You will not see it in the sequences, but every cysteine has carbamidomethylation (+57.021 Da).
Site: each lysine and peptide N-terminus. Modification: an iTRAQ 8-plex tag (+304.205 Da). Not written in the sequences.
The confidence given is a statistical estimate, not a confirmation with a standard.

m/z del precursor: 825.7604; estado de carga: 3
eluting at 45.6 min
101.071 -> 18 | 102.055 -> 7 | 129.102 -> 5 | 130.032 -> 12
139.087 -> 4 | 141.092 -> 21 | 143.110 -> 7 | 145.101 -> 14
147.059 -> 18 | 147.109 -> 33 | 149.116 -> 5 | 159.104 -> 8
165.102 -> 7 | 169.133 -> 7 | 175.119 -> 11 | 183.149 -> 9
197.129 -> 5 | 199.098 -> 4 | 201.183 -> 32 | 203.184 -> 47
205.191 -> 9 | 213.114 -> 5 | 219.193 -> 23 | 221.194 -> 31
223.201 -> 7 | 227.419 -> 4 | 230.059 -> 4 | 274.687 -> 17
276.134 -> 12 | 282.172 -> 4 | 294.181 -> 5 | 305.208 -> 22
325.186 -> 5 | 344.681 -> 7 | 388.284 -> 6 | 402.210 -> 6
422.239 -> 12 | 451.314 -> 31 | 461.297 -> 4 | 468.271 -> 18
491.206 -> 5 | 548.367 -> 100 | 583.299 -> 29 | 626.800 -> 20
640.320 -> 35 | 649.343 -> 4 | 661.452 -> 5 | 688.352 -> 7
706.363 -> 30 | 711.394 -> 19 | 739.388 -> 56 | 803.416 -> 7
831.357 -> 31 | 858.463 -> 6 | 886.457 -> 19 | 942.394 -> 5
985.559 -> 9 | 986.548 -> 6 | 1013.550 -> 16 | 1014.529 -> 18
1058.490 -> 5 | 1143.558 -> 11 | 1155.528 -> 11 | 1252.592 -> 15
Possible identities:
- GEGTGPPLPLPPVQPGGEGSGDR, 0.90
Modifications: only the fixed ones; Calculated monoisotopic mass: 2474.2708 Da; Precursor error: -4.6 ppm; Matched intensity: 20%; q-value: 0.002; Precursor neutral mass: 2474.259 Da
Peak assignments:
101.071 -> 18 <Imm-Q> | 102.055 -> 7 <Imm-E> | 129.102 -> 5 <n/a> | 130.032 -> 12 <n/a>
139.087 -> 4 <n/a> | 141.092 -> 21 <n/a> | 143.110 -> 7 <n/a> | 145.101 -> 14 <n/a>
147.059 -> 18 <n/a> | 147.109 -> 33 <n/a> | 149.116 -> 5 <n/a> | 159.104 -> 8 <n/a>
165.102 -> 7 <n/a> | 169.133 -> 7 <n/a> | 175.119 -> 11 <y1> | 183.149 -> 9 <n/a>
197.129 -> 5 <n/a> | 199.098 -> 4 <n/a> | 201.183 -> 32 <n/a> | 203.184 -> 47 <n/a>
205.191 -> 9 <n/a> | 213.114 -> 5 <n/a> | 219.193 -> 23 <n/a> | 221.194 -> 31 <n/a>
223.201 -> 7 <n/a> | 227.419 -> 4 <n/a> | 230.059 -> 4 <n/a> | 274.687 -> 17 <n/a>
276.134 -> 12 <n/a> | 282.172 -> 4 <n/a> | 294.181 -> 5 <n/a> | 305.208 -> 22 <n/a>
325.186 -> 5 <n/a> | 344.681 -> 7 <n/a> | 388.284 -> 6 <n/a> | 402.210 -> 6 <n/a>
422.239 -> 12 <n/a> | 451.314 -> 31 <n/a> | 461.297 -> 4 <n/a> | 468.271 -> 18 <n/a>
491.206 -> 5 <n/a> | 548.367 -> 100 <n/a> | 583.299 -> 29 <n/a> | 626.800 -> 20 <y13 2+>
640.320 -> 35 <n/a> | 649.343 -> 4 <b4> | 661.452 -> 5 <n/a> | 688.352 -> 7 <b5-H2O>
706.363 -> 30 <b5> | 711.394 -> 19 <n/a> | 739.388 -> 56 <n/a> | 803.416 -> 7 <b6>
831.357 -> 31 <y9> | 858.463 -> 6 <n/a> | 886.457 -> 19 <n/a> | 942.394 -> 5 <y10-NH3>
985.559 -> 9 <a8> | 986.548 -> 6 <n/a> | 1013.550 -> 16 <b8> | 1014.529 -> 18 <n/a>
1058.490 -> 5 <y11> | 1143.558 -> 11 <n/a> | 1155.528 -> 11 <y12> | 1252.592 -> 15 <y13>

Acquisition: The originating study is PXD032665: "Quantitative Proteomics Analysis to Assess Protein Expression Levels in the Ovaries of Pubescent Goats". Organism: Capra hircus. Sample conditions: strain: Anhui white goat; material: ovary; itraq mix: prepubertal and pubertal ovaries. For digestion, trypsin was used. Instrument used: Q Exactive HF.